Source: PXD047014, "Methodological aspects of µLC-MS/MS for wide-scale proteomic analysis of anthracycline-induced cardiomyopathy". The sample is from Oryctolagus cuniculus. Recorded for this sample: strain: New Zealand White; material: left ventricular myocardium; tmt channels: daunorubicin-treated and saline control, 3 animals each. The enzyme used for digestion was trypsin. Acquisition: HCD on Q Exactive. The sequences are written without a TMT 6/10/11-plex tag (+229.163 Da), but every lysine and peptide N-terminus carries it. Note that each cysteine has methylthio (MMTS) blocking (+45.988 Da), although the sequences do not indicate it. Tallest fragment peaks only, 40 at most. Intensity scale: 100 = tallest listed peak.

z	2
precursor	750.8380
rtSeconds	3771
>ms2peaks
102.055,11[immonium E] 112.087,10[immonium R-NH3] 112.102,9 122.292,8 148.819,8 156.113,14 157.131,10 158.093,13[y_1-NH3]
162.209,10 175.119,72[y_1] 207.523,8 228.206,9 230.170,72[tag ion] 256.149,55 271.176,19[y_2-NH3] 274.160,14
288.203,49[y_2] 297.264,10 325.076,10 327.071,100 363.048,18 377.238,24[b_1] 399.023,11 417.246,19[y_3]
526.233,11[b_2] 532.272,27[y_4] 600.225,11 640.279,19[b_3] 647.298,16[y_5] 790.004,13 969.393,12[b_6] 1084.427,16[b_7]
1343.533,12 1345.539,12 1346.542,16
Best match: FCNVDDDELR
Conf.: 0.99
Mods: only the fixed ones
Formula: C59[13C]4H98N15[15N]O22S2
Intensity explained: 52%
Cleavages seen: 8 of 9
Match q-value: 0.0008